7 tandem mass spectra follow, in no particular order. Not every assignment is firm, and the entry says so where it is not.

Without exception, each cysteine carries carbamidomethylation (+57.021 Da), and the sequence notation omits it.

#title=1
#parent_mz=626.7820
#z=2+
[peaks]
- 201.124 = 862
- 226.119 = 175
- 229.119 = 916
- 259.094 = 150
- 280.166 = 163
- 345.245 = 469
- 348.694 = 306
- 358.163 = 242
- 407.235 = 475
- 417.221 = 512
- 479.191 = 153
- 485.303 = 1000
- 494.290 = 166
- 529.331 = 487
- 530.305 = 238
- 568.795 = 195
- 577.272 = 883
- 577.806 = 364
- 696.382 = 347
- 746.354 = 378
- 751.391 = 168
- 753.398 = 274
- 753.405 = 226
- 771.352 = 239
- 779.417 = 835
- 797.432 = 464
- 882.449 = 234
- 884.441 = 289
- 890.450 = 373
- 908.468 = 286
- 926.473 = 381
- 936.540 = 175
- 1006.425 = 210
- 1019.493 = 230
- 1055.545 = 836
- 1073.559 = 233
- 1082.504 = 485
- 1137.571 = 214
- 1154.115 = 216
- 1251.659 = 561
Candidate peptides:
1. VEETS[+79.9663]PLGNAR - 0.99
Monoisotopic mass: 1251.5496 Da
Mass error: -0.2 ppm
Matched intensity: 30%
Bond coverage: 4 of 10
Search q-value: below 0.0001
Protein: NK-tumor recognition protein (NKTR, P30414)
Stretches of unproven order: V1-E2, T4-P6, G8-R11
Fragment ions:
m/z 201.124: a2
m/z 229.119: b2
m/z 348.694: y7-H3PO4++
m/z 358.163: b3
m/z 417.221: y4
m/z 479.191: internal TS[+79.9663]PL
m/z 530.305: y5
m/z 696.382: y7-H3PO4
m/z 797.432: y8-H3PO4
m/z 926.473: y9-H3PO4
m/z 1006.425: y9-H2O

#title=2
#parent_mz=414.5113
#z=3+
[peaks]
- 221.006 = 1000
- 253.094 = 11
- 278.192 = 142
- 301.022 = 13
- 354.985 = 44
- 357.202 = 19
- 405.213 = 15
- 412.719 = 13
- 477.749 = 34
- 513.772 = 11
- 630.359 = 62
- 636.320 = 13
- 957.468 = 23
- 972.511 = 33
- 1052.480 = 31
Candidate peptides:
1. WDET[+79.9663]PKTER - 0.90
Monoisotopic mass: 1240.5125 Da
Mass error: -0.4 ppm
Matched intensity: 8%
Bond coverage: 2 of 8
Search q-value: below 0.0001
Protein: Splicing factor 3B subunit 1 (SF3B1, O75533)
Stretches of unproven order: W1-T4, P5-K6, T7-R9
Fragment ions:
m/z 357.202: y6-H3PO4++
m/z 405.213: y3
m/z 630.359: y5
m/z 957.468: y8-H3PO4

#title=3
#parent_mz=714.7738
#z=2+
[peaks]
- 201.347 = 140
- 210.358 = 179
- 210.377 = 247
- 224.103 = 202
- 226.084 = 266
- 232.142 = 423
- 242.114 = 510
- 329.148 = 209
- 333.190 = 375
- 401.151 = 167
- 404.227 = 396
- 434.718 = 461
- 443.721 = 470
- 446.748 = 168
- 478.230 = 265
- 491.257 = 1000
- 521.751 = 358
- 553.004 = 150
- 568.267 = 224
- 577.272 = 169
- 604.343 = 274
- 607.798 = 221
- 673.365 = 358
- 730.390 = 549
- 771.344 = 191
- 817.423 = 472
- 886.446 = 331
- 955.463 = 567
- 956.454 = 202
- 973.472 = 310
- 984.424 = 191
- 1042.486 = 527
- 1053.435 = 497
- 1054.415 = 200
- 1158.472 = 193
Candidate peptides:
1. ATSSS[+79.9663]SGS[+79.9663]LSATGR - 0.70
2. ATS[+79.9663]SSSGS[+79.9663]LSATGR - 0.15
3. ATSS[+79.9663]SSGS[+79.9663]LSATGR - 0.10
These differ only in where the modification sits.
Protein: Lamin-B2 (LMNB2, Q03252)
Fragment ions for the leading candidate:
m/z 232.142: y2
m/z 242.114: b3-H2O
m/z 329.148: b4-H2O
m/z 333.190: y3
m/z 404.227: y4
m/z 491.257: y5
m/z 604.343: y6
m/z 673.365: y7-H3PO4
m/z 730.390: y8-H3PO4
m/z 771.344: y7
m/z 817.423: y9-H3PO4
m/z 984.424: y10-H3PO4

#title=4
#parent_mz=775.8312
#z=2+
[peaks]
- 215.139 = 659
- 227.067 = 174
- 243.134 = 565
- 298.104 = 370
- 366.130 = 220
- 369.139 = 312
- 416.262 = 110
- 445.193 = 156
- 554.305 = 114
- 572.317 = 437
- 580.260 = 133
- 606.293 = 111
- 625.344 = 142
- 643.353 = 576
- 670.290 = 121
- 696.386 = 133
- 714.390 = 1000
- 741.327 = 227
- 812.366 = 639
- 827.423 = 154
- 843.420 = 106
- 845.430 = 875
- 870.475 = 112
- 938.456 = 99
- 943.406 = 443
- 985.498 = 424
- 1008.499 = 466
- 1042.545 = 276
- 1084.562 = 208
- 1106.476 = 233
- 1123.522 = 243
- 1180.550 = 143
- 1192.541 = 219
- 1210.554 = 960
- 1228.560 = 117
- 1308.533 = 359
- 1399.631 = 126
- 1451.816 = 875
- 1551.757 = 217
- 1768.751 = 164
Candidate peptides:
1. LESDYMAASS[+79.9663]QLR - 0.65
2. LESDYMAAS[+79.9663]SQLR - 0.35
These differ only in where the modification sits.
Protein: Structural maintenance of chromosomes protein 5 (SMC5, Q8IY18)
Fragment ions for the leading candidate:
m/z 215.139: a2
m/z 243.134: b2
m/z 366.130: internal SDY
m/z 416.262: y3
m/z 445.193: b4
m/z 572.317: y5-H3PO4
m/z 643.353: y6-H3PO4
m/z 670.290: y5
m/z 714.390: y7-H3PO4
m/z 741.327: y6
m/z 812.366: y7
m/z 845.430: y8-H3PO4
m/z 943.406: y8
m/z 1008.499: y9-H3PO4
m/z 1106.476: y9
m/z 1123.522: y10-H3PO4
m/z 1210.554: y11-H3PO4
m/z 1308.533: y11

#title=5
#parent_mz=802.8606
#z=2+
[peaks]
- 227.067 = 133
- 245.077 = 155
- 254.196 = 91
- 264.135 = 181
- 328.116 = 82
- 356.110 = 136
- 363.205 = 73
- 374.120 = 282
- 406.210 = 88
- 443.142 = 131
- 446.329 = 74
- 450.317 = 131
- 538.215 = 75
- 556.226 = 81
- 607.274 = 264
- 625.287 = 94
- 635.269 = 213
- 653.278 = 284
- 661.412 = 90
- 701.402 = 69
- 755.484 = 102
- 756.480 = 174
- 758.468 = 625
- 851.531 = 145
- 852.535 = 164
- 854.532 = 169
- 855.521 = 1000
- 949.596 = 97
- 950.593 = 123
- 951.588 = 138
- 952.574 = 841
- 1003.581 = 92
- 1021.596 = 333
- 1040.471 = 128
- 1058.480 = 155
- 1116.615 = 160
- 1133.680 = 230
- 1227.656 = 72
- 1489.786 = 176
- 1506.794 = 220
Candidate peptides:
1. DM[+15.9949]QPLS[+79.9663]PISVHER - 0.35
2. DM[+15.9949]QPLSPIS[+79.9663]VHER - 0.25
These differ only in where the modification sits.
Fragment ions for the leading candidate:
m/z 1116.615: y10-H3PO4

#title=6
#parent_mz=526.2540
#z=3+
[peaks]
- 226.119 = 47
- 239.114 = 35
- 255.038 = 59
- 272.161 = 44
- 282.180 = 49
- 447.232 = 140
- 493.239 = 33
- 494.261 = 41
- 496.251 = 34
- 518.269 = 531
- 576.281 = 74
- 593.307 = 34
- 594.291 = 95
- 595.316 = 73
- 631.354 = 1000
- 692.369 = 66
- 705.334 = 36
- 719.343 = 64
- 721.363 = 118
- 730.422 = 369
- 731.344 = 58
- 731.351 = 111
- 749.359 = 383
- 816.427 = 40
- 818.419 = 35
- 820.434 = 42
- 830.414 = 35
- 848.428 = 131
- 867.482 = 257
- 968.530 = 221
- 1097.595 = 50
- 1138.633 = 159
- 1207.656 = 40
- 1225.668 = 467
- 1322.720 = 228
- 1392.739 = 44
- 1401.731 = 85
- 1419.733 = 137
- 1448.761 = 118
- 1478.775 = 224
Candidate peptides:
1. SS[+79.9663]PSGITHVIASNAR - 0.55
2. S[+79.9663]SPSGITHVIASNAR - 0.40
These differ only in where the modification sits.
Protein: SMC5-SMC6 complex localization factor protein 1 (SLF1, Q9BQI6)
Fragment ions for the leading candidate:
m/z 239.114: internal TH
m/z 255.038: b2
m/z 272.161: internal GIT
m/z 447.232: y4
m/z 518.269: y5
m/z 593.307: internal PSGITH
m/z 631.354: y6
m/z 730.422: y7
m/z 749.359: b8-H3PO4
m/z 848.428: b9-H3PO4
m/z 867.482: y8
m/z 968.530: y9
m/z 1138.633: y11
m/z 1207.656: y12-H2O
m/z 1225.668: y12
m/z 1322.720: y13

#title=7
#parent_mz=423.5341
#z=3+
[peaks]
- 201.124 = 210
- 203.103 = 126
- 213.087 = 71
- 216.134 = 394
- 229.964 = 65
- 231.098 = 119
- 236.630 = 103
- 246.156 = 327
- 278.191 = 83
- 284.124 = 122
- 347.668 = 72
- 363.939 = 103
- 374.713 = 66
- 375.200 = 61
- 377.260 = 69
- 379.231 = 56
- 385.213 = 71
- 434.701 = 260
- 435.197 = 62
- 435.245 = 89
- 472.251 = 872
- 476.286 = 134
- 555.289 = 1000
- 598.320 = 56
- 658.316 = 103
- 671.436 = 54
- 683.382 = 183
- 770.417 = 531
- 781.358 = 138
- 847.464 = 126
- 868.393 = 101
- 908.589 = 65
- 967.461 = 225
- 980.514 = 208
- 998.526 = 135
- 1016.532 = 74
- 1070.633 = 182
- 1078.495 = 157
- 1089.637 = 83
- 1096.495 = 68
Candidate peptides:
1. ATEVSKT[+79.9663]PEAR - 0.99
Monoisotopic mass: 1267.5809 Da
Mass error: -0.4 ppm
Matched intensity: 73%
Bond coverage: 7 of 10
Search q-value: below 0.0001
Protein: Melanoma-associated antigen D2 (MAGED2, Q9UNF1)
Stretches of unproven order: A1-T2, K6-T7, A10-R11
Fragment ions:
m/z 203.103: internal TE-CO
m/z 213.087: internal TE-H2O
m/z 216.134: internal SK
m/z 231.098: internal TE
m/z 236.630: y4++
m/z 246.156: y2
m/z 284.124: b3-H2O
m/z 375.200: y3
m/z 434.701: y7++
m/z 435.245: y8-H3PO4++
m/z 472.251: y4
m/z 555.289: y5-H3PO4
m/z 598.320: b6-H2O
m/z 683.382: y6-H3PO4
m/z 770.417: y7-H3PO4
m/z 781.358: y6
m/z 868.393: y7
m/z 967.461: y8
m/z 998.526: y9-H3PO4
m/z 1078.495: y9-H2O
m/z 1096.495: y9

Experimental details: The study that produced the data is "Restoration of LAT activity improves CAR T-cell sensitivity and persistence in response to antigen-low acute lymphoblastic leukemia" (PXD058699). The material is from Homo sapiens. The protease here was trypsin. The spectra were recorded on Q Exactive HF-X. Fragment peaks have been charge-reduced to 1+ wherever their charge could be determined.